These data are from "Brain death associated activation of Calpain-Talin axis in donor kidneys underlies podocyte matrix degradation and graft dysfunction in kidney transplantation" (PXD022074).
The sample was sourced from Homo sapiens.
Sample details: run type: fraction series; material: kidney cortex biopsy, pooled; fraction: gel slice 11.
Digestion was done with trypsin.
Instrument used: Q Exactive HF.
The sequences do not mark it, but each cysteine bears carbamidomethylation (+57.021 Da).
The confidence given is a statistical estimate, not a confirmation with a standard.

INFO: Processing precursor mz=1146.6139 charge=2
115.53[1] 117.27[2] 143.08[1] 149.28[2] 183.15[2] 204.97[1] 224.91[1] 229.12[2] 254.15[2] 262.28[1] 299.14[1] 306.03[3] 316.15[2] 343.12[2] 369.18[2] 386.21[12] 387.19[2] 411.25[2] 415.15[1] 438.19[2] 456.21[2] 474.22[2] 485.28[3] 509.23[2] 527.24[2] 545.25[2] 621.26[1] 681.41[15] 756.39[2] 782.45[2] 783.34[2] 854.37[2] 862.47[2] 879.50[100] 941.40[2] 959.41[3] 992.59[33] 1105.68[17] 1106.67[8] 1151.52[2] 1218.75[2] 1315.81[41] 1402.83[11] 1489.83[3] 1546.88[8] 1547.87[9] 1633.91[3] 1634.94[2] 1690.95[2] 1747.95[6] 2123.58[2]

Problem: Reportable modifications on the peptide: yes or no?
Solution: The answer is no.

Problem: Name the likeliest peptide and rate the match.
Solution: ASLDSAGGSGSSPILLPTPVVGGPR, high

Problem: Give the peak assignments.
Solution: y4 386.21; y5 485.28; y7 681.41; y8 782.45; y9 879.50; y10 992.59; y11 1105.68; y12 1218.75; y13 1315.81; y14 1402.83; y16 1546.88; y17 1633.91; y18 1690.95; y19 1747.95; b4 387.19; b5 474.22; b6 545.25; y9-NH3 862.47; b3-H2O 254.15; b4-H2O 369.18; b5-H2O 456.21; b6-H2O 527.24; b12-H2O 959.41; internal LD 229.12; internal SLD 316.15; y16+i 1547.87